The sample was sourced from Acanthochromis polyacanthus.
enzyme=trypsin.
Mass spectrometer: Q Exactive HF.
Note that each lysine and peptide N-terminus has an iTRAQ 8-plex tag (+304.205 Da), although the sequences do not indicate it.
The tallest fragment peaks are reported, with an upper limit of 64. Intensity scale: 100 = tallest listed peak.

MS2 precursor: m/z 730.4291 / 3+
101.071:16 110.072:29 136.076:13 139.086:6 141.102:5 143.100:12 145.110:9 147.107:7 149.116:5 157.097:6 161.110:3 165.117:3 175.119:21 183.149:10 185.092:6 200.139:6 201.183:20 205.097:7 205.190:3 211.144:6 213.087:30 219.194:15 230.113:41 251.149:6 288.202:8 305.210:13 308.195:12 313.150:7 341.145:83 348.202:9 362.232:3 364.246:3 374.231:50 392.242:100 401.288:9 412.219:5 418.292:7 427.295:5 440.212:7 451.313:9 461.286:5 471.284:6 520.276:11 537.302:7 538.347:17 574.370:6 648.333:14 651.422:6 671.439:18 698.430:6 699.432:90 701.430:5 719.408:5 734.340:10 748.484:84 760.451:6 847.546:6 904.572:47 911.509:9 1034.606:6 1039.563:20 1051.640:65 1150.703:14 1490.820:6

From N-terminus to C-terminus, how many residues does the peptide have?
The peptide has 17 residues.

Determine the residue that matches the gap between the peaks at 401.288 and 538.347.
The difference is 137.059, which corresponds to histidine (H), residue mass 137.059.

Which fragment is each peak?
y(1) 175.119, y(2) 288.202, y(3) 401.288, y(4) 538.347, y(5) 651.422, y(6) 748.484, y(7) 847.546, y(8) 904.572, y(9) 1051.640, y(10) 1150.703, y(13) 1490.820, b(1) 392.242, b(4) 699.432, b(6) 911.509, b(7) 1039.563, y(9)-NH3 1034.606, b(2)-H2O 471.284, a(1) 364.246, a(4) 671.439, int GV 157.097, int PL-CO 183.149, int PD-CO 185.092, int FG 205.097, int PL 211.144, int PD 213.087, int LH 251.149, int PPL 308.195, int PDQ 341.145, int PLH 348.202, int PDQV 440.212, int PLHL 461.286, int PPLPD 520.276, int PLHLL 574.370, int PPLPDQ 648.333, immonium Q 101.071, immonium H 110.072, tag ion 305.210

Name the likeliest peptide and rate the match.
  SPPLPDQVFGVPLHLLR: 99%

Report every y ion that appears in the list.
y1, y2, y3, y4, y5, y6, y7, y8, y9, y10 and y13.

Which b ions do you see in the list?
b1, b4, b6 and b7.

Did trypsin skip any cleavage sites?
No.